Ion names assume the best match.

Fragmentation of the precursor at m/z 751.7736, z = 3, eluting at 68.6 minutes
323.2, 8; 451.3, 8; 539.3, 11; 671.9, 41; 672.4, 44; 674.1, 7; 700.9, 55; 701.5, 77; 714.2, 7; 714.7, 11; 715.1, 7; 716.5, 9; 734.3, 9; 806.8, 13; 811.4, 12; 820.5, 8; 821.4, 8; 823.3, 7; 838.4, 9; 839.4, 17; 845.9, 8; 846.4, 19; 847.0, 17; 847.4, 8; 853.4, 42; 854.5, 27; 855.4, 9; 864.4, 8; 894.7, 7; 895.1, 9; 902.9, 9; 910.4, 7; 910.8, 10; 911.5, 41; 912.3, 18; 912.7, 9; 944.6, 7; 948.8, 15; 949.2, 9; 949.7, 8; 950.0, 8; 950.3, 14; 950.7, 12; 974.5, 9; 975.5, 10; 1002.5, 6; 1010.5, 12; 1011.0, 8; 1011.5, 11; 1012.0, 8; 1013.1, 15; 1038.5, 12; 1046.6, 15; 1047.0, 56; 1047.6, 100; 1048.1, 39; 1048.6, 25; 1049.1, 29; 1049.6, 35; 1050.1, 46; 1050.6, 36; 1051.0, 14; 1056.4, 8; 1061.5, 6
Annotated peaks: {"451.3": "y1", "672.4": "y7++", "700.9": "b8++", "823.3": "b10++", "846.4": "y10++", "853.4": "y5", "854.5": "y5 isotope", "911.5": "b6", "912.3": "b6 isotope"}
Possible peptides:
1. [TMTpro]-GVTFSDGK[TMTpro]PFSAK[TMTpro] [90%]
Mods: a TMTpro tag on the N-terminus, a TMTpro tag on K8 and a TMTpro tag on K13
Molecular formula: C85[13C]21H168N18[15N]6O28
Theoretical neutral mass: 2252.2987 Da
Mass error: +0.1 ppm
Explained intensity: 22%
From protein: Nickel ABC transporter, periplasmic nickel-binding protein nikA2 (KY5_0784c, A0A291Q2H3)
Location: 104-116
Organism: Streptomyces formicae
Neutral mass: 2252.299 Da

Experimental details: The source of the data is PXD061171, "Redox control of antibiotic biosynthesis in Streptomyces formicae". The sample was obtained from Streptomyces formicae. Sample details: material: whole-cell biomass; medium: SFM agar; time: 5 days growth. The peptides come from proteins digested with trypsin. Recorded with CID fragmentation (instrument: Orbitrap Eclipse). Fragments were measured at unit resolution, so match them within 0.5 m/z.